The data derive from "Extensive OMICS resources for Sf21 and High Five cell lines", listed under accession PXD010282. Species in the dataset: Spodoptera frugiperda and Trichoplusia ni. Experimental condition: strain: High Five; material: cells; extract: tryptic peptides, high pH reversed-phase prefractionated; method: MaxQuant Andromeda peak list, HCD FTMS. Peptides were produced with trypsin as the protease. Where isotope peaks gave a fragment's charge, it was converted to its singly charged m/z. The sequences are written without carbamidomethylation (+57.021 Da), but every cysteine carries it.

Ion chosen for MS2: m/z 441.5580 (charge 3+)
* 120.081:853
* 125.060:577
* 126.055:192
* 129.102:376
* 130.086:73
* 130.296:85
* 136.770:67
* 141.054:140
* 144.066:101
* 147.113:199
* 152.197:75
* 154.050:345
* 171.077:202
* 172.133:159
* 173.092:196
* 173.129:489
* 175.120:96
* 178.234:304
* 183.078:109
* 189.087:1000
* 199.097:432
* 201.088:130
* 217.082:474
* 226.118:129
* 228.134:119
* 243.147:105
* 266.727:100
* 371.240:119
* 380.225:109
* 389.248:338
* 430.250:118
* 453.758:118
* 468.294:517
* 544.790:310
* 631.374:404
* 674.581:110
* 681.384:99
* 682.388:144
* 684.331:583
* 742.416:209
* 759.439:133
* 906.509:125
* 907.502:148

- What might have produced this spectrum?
  SEEAFQELNKK - 99%

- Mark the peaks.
  189.087 (a2); 120.081 (F immonium); 217.082 (b2); 631.374 (y5); 129.102 (y1-H2O); 389.248 (y3); 544.790 (y9-H2O++); 742.416 (y6-NH3); 147.113 (y1); 173.092 (internal EA-CO); 759.439 (y6); 201.088 (internal EA); 906.509 (y7); 228.134 (internal LN); 371.240 (y3-H2O); 453.758 (y7++); 380.225 (y6++); 183.078 (internal EA-H2O); 243.147 (internal NK); 130.086 (y1-NH3)